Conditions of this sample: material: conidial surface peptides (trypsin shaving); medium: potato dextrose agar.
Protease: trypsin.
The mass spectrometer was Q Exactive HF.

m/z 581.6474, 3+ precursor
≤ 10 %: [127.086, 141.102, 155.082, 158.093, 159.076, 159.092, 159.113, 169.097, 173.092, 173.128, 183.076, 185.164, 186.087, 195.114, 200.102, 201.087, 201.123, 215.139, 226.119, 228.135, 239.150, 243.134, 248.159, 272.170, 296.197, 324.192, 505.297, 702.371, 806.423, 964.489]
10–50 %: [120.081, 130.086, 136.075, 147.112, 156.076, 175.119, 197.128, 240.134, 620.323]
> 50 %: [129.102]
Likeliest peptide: (pyro)-QLVQAQKSASVDEKTK
Estimated confidence: very likely, 90%
PTMs: cyclisation to pyroglutamate on the N-terminus
Theoretical neutral mass: 1741.9210 Da
Precursor mass error: -0.4 ppm
Explained intensity: 46%
Backbone bonds with an ion: 7 of 15
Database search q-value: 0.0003
Measured neutral mass: 1741.920 Da
Order not fixed by the main ion series: Q1-V3, Q4-K7, S8-A9, S10-V11, E13-K14
Assigned peaks: 129.10 -> y1-H2O; 130.09 -> y1-NH3; 147.11 -> y1; 197.13 -> a2; 248.16 -> y2; 296.20 -> a3; 324.19 -> b3; 505.30 -> y4; 620.32 -> y5; 702.37 -> y6-NH3; 806.42 -> y7; 964.49 -> y9